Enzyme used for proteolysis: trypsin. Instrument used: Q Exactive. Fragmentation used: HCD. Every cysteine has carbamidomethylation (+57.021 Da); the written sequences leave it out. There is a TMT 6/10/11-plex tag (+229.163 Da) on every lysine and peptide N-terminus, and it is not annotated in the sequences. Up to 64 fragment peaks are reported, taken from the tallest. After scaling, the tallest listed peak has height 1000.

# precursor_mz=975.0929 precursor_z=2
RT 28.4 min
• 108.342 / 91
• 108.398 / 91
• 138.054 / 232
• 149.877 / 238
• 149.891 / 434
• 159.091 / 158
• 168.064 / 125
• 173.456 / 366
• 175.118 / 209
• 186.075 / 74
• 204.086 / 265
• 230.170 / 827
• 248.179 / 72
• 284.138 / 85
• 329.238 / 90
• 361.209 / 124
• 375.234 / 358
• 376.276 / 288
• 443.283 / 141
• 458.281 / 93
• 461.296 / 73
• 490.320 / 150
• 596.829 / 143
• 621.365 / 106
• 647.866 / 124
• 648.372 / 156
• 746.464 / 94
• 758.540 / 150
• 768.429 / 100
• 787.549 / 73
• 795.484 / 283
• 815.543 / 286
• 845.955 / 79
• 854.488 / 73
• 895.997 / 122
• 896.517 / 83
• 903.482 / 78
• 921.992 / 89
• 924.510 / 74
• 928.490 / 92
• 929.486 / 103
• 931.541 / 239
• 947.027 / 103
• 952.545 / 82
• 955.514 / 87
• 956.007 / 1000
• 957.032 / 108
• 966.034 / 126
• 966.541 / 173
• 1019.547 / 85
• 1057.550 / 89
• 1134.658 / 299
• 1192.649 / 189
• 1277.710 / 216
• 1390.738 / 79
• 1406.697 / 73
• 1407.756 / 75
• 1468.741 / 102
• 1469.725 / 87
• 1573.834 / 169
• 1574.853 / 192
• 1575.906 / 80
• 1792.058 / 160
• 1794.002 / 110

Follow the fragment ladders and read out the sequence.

The neutral mass calculated from the precursor m/z 975.0929 and charge 2+ is 1948.171 Da.

Reading from the C-terminal end, the y series starts at water plus a proton (19.018):
y1 376.276: +357.258 = K(+229.16)
y2 490.320: +114.044 = N
y3 621.365: +131.045 = M
y4 768.429: +147.064 = F
y6 924.510: +156.081 = a gap that may be G + V (this step gives no order)
y8 1134.658: +210.148 = a gap that may be L/I + P (this step gives no order)
What is left from the last y ion to MH+: 814.52 = residues not identified by this step

We read the b series from the N-terminus, starting from a proton (1.007):
b1 329.238: +328.231 = V with the terminal +229.16
b2 458.281: +129.043 = E
b3 815.543: +357.262 = K(+229.16)

Reading, N- to C-terminus: VEK(210.148 Da)(156.081 Da)FMNK (unresolved stretches are given as masses).

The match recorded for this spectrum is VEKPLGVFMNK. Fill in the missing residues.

PL weighs 210.137, for the gap of 210.148.
GV weighs 156.090, for the gap of 156.081.
Total: 1948.179 Da calculated, 1948.171 Da from the precursor.

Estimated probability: 99%
Fragment annotation:
y1: 376.276
y2: 490.320
y3: 621.365
y4: 768.429
y6: 924.510
y8: 1134.658
y9^2: 746.464
b1: 329.238
b2: 458.281
b3: 815.543
a3: 787.549
tag ion: 230.170